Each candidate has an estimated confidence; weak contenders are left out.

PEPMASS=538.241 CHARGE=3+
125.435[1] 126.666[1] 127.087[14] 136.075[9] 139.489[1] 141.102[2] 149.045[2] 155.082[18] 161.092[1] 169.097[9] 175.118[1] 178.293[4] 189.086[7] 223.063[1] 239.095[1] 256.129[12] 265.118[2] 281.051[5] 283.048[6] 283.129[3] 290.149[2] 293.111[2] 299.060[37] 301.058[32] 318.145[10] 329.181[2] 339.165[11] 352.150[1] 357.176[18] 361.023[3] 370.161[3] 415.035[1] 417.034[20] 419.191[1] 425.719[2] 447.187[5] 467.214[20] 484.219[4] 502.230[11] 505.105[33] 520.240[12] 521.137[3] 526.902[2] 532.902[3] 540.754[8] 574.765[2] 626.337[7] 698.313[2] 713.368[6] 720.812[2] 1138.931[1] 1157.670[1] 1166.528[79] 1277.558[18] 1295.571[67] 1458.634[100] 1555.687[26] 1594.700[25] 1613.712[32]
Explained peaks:
175.12: y1+ +R
626.34: y6+
713.37: y7+ +S
425.72: y8++ +H
1166.53: y12+
1295.57: y13+ +E
1458.63: y14+ +Y
1555.69: y15+ +P
155.08: b2+ +GP
318.15: b3+ +Y
447.19: b4+ +E
574.77: y12-H2O++
1277.56: y13-H2O+
720.81: y14-H2O++
127.09: a2+
290.15: a3+
419.19: a4+
265.12: internal-YE-CO
293.11: internal-YE
136.08: Y immonium
Plausible peptides:
* GPYES[Formyl]GSGHSSGLGHR	45%
* GPYESGS[Formyl]GHSSGLGHR	40%
* something else	15%
The peaks do not settle the modification site.
Protein match: Hornerin (HRNR, Q86YZ3); Precursor neutral mass: 1611.701 Da

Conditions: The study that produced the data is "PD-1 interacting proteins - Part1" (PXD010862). Sample species: Mus musculus. Sample details: material: CD4+ effector T cells; extract: Strep-Tactin affinity purification of PD-1 complexes. Peptides were generated by digestion with trypsin. Instrument of acquisition: Orbitrap Fusion Lumos. Processing: isotope clusters collapsed and converted to charge 1; other peaks left as measured.